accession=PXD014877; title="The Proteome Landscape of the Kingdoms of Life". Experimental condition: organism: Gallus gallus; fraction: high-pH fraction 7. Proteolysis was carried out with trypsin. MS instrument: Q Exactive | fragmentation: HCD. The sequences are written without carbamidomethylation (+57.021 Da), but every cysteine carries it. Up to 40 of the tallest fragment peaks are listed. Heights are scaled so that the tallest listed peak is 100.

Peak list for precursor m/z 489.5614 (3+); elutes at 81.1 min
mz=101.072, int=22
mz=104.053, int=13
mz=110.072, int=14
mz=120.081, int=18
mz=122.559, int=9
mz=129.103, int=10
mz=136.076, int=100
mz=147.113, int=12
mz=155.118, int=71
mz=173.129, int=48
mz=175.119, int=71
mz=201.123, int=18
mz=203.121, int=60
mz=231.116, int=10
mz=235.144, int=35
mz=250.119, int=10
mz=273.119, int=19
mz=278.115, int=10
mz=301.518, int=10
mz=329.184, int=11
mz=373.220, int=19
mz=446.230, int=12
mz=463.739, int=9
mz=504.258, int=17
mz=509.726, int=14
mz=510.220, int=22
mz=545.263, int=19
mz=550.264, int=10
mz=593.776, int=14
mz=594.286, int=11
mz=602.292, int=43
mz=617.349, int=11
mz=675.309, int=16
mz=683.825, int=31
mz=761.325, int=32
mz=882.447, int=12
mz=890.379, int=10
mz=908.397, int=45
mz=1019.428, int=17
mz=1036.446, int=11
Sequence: VMSLQFSECHTK, 0.90
Chemical formula: C62H99N17O20S2 | Share of listed intensity explained: 35% | Cleavages seen: 5 of 11 | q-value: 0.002 | Precursor neutral mass: 1465.662 Da | Residues the ladder does not order: V1-M2, S3-L4, S7-T11
Fragment assignments: 101.072 = imm. Q, 104.053 = imm. M, 110.072 = imm. H, 120.081 = imm. F, 129.103 = y1-18, 147.113 = y1, 203.121 = a2, 231.116 = b2, 329.184 = int SLQ, 509.726 = y8-18^2+, 510.220 = y8-17^2+, 675.309 = y11-18^2+, 761.325 = y6, 890.379 = y7-18, 908.397 = y7, 1019.428 = y8-17, 1036.446 = y8